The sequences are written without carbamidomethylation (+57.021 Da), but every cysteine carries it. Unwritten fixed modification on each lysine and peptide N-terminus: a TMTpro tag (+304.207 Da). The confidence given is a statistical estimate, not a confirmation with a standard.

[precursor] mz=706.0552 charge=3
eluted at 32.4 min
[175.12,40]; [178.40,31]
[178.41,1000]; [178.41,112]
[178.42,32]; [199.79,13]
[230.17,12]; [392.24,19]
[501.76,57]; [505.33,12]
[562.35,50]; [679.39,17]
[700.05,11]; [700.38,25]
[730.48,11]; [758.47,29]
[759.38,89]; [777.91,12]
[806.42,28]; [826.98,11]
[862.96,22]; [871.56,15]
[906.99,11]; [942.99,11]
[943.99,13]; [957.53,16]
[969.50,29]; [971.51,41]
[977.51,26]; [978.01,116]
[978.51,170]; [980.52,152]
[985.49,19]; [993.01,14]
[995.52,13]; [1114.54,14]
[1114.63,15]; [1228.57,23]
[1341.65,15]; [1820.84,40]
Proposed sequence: SLGPVLNESRPVVCER (firm)
Modifications: only the fixed ones; Elemental formula: C84[13C]7H155N25[15N]2O28S; Calculated monoisotopic mass: 2115.1431 Da; Precursor mass error: +0.3 ppm; Cleavages seen: 9 of 15; Source protein: E3 ubiquitin-protein ligase SH3RF1 (SH3RF1, Q7Z6J0); Residues: 818-833; Species: Homo sapiens
What each peak is:
- 759.38: y6
- 501.76: y8^2
- 562.35: b3
- 971.51: b15^2
- 175.12: y1
- 758.47: b5
- 806.42: y14^2
- 700.38: prec-NH3^3
- 1228.57: y10-NH3
- 862.96: y15^2
- 985.49: y8-NH3
- 392.24: b1
- 679.39: b10^2
- 1341.65: y11-NH3
- 1114.63: b8
- 871.56: b6
- 1114.54: y9-NH3
- 505.33: b2
- 777.91: y13^2
- 730.48: a5
- 826.98: b13^2
- 700.05: prec-H2O^3

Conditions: The sample under study is from Homo sapiens. Sample details: strain: HCT116; material: cell lysate; extract: soluble fraction after 48-58 °C heat gradient; multiplexed treatments: water control, O-acetyl-ADP-ribose, ADP-ribose, nicotinamide, NAD, AMP (1 mM each). Digestion enzyme: trypsin. These are HCD spectra acquired on Orbitrap Fusion Lumos.